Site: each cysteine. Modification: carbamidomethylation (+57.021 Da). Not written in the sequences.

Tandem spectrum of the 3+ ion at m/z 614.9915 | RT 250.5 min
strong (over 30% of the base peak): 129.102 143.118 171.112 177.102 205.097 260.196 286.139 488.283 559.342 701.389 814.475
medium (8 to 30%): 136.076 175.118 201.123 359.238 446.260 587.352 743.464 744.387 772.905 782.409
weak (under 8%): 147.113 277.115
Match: GLDIDGLDMVINVELAR
Confidence: very high, 99%
PTMs: none; Chemical formula: C79H135N21O27S; Calculated mass: 1841.9557 Da; Mass error: -1.6 ppm; Explained intensity: 55%; Backbone bonds with an ion: 8 of 16; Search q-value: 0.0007; Protein match: ATP-dependent RNA helicase, specific for 23S rRNA (dbpA, Q88D75); Location: 307-323; Taxon: Pseudomonas putida; Observed mass: 1841.953 Da
Peak labels: 143.118 [a2], 171.112 [b2], 175.118 [y1], 286.139 [b3], 359.238 [y3], 488.283 [y4], 587.352 [y5], 701.389 [y6], 814.475 [y7]

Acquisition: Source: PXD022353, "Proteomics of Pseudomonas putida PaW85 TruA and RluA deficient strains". The biological material was derived from Pseudomonas putida KT2440. Experimental condition: strain: PaW85 (KT2440 isogenic); material: whole cells; genotype: truA deletion; medium: M9 glucose + casamino acids; time: mid-log phase. Protease: trypsin. The instrument in this experiment was LTQ Orbitrap XL.